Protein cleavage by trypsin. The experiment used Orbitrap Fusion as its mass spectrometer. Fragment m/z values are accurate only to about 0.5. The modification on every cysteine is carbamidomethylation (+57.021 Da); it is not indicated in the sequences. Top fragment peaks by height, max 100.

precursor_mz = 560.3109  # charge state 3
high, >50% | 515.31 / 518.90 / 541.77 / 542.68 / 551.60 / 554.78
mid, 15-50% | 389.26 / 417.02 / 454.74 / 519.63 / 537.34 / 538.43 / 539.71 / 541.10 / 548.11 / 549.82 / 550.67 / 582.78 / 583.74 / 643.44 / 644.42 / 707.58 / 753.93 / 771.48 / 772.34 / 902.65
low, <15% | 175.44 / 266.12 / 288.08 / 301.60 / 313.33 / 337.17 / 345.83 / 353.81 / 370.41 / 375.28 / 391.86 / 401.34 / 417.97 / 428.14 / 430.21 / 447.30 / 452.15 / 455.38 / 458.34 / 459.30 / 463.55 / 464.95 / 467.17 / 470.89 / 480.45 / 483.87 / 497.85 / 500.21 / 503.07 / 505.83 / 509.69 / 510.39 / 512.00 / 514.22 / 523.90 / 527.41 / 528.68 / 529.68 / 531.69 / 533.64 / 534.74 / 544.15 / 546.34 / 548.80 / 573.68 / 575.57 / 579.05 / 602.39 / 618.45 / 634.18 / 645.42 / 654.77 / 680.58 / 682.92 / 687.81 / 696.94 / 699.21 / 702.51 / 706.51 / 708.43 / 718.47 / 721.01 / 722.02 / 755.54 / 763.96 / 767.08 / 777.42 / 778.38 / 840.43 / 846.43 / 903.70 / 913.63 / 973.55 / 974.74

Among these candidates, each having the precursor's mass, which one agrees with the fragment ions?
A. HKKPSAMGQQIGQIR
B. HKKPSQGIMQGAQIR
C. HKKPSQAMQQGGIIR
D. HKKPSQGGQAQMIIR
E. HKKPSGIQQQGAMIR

C, peptide HKKPSQAMQQGGIIR. Matched fragment ions of the b and y series: 8 for A, 13 for B, 20 for C, 14 for D and 8 for E.

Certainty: 99%
Matched peaks: b2 266.12, b6(2+) 353.81, b7(2+) 389.26, y3 401.34, y8(2+) 452.15, b8(2+) 454.74, y4 458.34, y5 515.31, b9(2+) 518.90, y10(2+) 551.60, b10(2+) 582.78, y6 643.44, y6 isotope 644.42, b6 706.51, y13(2+) 707.58, y7 or y14(2+) 771.48, b7 777.42, b7 isotope 778.38, y8 902.65, y8 isotope 903.70, y9 973.55, y9 isotope 974.74